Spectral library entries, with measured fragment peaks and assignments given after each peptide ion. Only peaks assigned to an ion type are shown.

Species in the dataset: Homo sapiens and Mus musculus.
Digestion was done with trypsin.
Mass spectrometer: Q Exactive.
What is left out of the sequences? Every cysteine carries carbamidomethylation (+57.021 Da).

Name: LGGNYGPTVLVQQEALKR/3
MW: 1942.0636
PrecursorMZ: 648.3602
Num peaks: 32
136.075 63 Imm-Y
143.117 18 a2
171.112 39 b2
175.118 48 y1
181.096 23 internal-PT-H2O
183.112 18 internal-TV-H2O
199.106 20 internal-PT
201.122 18 internal-TV
228.133 25 b3
229.091 16 internal-GGN
280.165 15 internal-PTV-H2O
298.175 13 internal-PTV
303.211 16 y2
342.176 15 b4
411.258 20 internal-PTVL
416.297 14 y3
487.333 27 y4
542.826 13 y9^2
592.360 19 y10^2
616.377 32 y5
691.410 55 y12^2
719.919 78 y13^2
744.432 47 y6
801.450 24 y14^2
854.483 19 y7-H2O
855.469 24 y7-NH3
872.489 77 y7
971.557 84 y8
1084.641 100 y9
1183.701 22 y10
1284.749 13 y11
1381.817 13 y12
Confidence: 99%

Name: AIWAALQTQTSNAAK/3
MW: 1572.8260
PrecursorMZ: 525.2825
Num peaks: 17
101.071 31 Imm-Q
129.102 49 y1-H2O
130.086 12 y1-NH3
147.112 30 y1
157.133 100 a2
159.091 62 Imm-W
185.128 22 b2
201.123 14 y2-NH3
329.160 31 internal-WAA
442.243 15 b4
465.734 8 y9-H2O^2
490.262 17 y5
513.280 12 b5
591.308 37 y6
719.362 9 y7
820.411 25 y8
931.453 10 y9-NH3
Confidence: 99%

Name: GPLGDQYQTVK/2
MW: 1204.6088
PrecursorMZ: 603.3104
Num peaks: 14
127.086 69 a2
129.102 79 y1-H2O
130.085 15 y1-NH3
136.074 13 Imm-Y
147.112 17 y1
155.081 100 b2
250.153 10 b3-H2O
268.163 10 b3
347.229 24 y3
638.344 15 y5
766.407 14 y6
881.426 10 y7
938.452 59 y8
1051.540 15 y9
Confidence: 99%